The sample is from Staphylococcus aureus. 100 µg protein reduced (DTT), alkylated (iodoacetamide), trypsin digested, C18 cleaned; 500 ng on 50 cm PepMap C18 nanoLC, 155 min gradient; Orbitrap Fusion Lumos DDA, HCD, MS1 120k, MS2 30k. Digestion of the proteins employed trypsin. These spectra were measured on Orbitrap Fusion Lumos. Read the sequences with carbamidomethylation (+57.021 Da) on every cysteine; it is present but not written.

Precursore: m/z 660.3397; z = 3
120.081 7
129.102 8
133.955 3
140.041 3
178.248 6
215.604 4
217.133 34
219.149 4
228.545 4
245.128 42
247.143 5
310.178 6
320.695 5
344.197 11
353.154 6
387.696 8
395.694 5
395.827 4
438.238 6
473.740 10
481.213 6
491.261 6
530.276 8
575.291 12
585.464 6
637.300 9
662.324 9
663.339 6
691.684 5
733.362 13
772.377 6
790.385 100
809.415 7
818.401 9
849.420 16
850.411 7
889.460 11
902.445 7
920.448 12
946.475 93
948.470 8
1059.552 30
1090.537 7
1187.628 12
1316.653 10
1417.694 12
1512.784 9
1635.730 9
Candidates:
1. PFVFATEGALGVGASHQYK: 99%
Modified residues: none
Molecular formula: C92H135N23O26
Precursor mass error: +1.2 ppm
Matched intensity: 85%
Bonds covered: 16 of 18
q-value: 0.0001
Measured neutral mass: 1977.997 Da
Order not shown by the fragments: P1-F2, Y18-K19
Fragment annotation: 790.385 is y7; 946.475 is y9; 245.128 is b2; 217.133 is a2; 1059.552 is y10; 849.420 is b8; 733.362 is y6; 1187.628 is y12; 920.448 is b9; 575.291 is y4; 1417.694 is y14; 889.460 is y8; 344.197 is b3; 1316.653 is y13; 473.740 is y9++; 662.324 is y5; 818.401 is y16++; 530.276 is y10++; 129.102 is y1-H2O; 809.415 is y16-H2O++; 902.445 is b9-H2O; 120.081 is immonium F; 1090.537 is b11; 663.339 is b6; 491.261 is b4; 438.238 is y3; 772.377 is y7-H2O; 353.154 is SHQ internal; 310.178 is y2; 247.143 is FV internal; 395.694 is y7++; 219.149 is FV-CO internal